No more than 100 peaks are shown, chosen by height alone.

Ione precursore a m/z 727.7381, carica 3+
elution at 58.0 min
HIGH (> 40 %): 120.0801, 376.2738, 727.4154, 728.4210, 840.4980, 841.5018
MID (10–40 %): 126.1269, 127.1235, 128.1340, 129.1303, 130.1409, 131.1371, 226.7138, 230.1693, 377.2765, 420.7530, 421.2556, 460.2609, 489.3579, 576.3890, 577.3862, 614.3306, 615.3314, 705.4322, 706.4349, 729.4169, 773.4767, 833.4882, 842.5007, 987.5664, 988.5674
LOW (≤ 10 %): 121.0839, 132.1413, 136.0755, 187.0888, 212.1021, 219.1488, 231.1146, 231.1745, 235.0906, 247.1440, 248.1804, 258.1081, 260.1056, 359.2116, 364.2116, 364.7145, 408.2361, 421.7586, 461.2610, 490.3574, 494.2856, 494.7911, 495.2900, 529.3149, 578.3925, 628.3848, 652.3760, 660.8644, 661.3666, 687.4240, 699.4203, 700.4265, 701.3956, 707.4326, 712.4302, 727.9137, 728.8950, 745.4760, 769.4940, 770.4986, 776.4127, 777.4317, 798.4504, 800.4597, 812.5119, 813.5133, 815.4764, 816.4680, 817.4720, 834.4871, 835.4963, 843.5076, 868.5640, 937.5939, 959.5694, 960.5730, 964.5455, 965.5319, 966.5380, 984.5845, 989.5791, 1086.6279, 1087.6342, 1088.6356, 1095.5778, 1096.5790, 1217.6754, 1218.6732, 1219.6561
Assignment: [TMT6plex]-ETPGLLFVMMQESLK[TMT6plex] [secure, 99%]
Precursor mass error: -3.0 ppm
Intensity explained: 71%
Bonds covered: 12 of 14
Annotation: 376.2738 = y1, 489.3579 = y2, 576.3890 = y3, 705.4322 = y4, 833.4882 = y5, 1095.5778 = y7, 359.2116 = b1, 460.2609 = b2, 614.3306 = b4, 840.4980 = b6, 987.5664 = b7, 1086.6279 = b8, 1217.6754 = b9, 687.4240 = y4-H2O, 815.4764 = y5-H2O, 816.4680 = y5-NH3, 529.3149 = a3, 812.5119 = a6, 959.5694 = a7, 219.1488 = FV-CO internal, 231.1146 = VM internal, 247.1440 = FV internal, 258.1081 = QE internal, 260.1056 = MQ internal, 120.0801 = F immonium, 230.1693 = intact tag, 126.1269 = tag reporter, 127.1235 = tag reporter, 128.1340 = tag reporter, 129.1303 = tag reporter, 130.1409 = tag reporter, 131.1371 = tag reporter, 121.0839 = F immonium isotope, 132.1413 = tag reporter isotope, 231.1745 = intact tag isotope, 377.2765 = y1 isotope, 461.2610 = b2 isotope, 490.3574 = y2 isotope, 577.3862 = y3 isotope, 578.3925 = y3 2nd isotope, 615.3314 = b4 isotope, 706.4349 = y4 isotope, 707.4326 = y4 2nd isotope, 817.4720 = y5-NH3 isotope, 834.4871 = y5 isotope, 835.4963 = y5 2nd isotope, 841.5018 = b6 isotope, 842.5007 = b6 2nd isotope, 843.5076 = b6 3rd isotope, 960.5730 = a7 isotope, 988.5674 = b7 isotope, 989.5791 = b7 2nd isotope, 1087.6342 = b8 isotope, 1088.6356 = b8 2nd isotope, 1096.5790 = y7 isotope

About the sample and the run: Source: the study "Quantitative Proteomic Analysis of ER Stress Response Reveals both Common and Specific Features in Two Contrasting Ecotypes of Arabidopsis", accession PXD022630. The sample derives from Arabidopsis thaliana. Sample details: material: whole seedlings. Cleaved with trypsin. Data were collected with HCD fragmentation on Q Exactive.